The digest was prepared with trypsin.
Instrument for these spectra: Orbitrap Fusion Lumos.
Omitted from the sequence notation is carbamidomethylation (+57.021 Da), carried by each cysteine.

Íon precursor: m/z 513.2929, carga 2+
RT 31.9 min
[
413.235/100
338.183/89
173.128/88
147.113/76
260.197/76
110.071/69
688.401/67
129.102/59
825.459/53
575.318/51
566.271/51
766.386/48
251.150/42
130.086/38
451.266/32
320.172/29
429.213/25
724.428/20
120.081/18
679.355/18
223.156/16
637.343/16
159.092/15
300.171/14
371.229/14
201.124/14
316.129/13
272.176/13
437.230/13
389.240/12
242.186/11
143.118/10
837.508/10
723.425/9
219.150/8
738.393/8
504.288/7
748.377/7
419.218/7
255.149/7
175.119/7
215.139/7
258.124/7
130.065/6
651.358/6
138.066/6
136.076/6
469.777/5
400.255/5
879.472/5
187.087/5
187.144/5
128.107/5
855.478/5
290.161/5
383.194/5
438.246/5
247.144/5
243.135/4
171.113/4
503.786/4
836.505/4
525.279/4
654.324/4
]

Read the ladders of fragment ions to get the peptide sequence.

The precursor, m/z 513.2929 with charge state 2+, has neutral mass 1024.571 Da.

Beginning at water plus a proton (19.018), read the y ions from the C-terminus:
y1 147.113: +128.095 = K
y2 260.197: +113.084 = L/I
y3 389.240: +129.043 = E
y4 575.318: +186.078 = W
y5 688.401: +113.083 = L/I
y6 825.459: +137.058 = H
The gap from the last y ion to the whole peptide (MH+) is 200.12, which corresponds to a gap (could be L/I + S, or T + V, in either order)

b series (read from the N-terminus; start 1.007, a proton):
b2 201.124: +200.117 = a gap (could be L/I + S, or T + V, in either order)
b3 338.183: +137.059 = H
b4 451.266: +113.083 = L/I
b5 637.343: +186.077 = W
b6 766.386: +129.043 = E
b7 879.472: +113.086 = L/I
Difference between MH+ less water and the last b ion: 128.10 = K

From these steps alone: [200.117]HLWELK. Each L may be isoleucine.

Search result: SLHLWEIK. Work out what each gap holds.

- SL: calculated 200.116, observed 200.117
Its calculated mass is 1024.571 Da, and the precursor gives 1024.571.

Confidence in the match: 0.99
Ion assignments: y6²⁺ (413.235), b3 (338.183), a2 (173.128), y1 (147.113), y2 (260.197), Imm-H (110.071), y5 (688.401), y1-H2O (129.102), y6 (825.459), y4 (575.318), int(HLWE) (566.271), b6 (766.386), int(LH) (251.150), y1-NH3 (130.086), b4 (451.266), b3-H2O (320.172), int(LWE) (429.213), int(LH-CO) (223.156), b5 (637.343), Imm-W (159.092), int(LW) (300.171), y3-H2O (371.229), b2 (201.124), int(WE) (316.129), int(LW-CO) (272.176), int(HLW) (437.230), y3 (389.240), y2-H2O (242.186), a6 (738.393), prec-H2O²⁺ (504.288), b6-H2O (748.377), int(EI-CO) (215.139), y7²⁺ (469.777), b7 (879.472), int(EI) (243.135)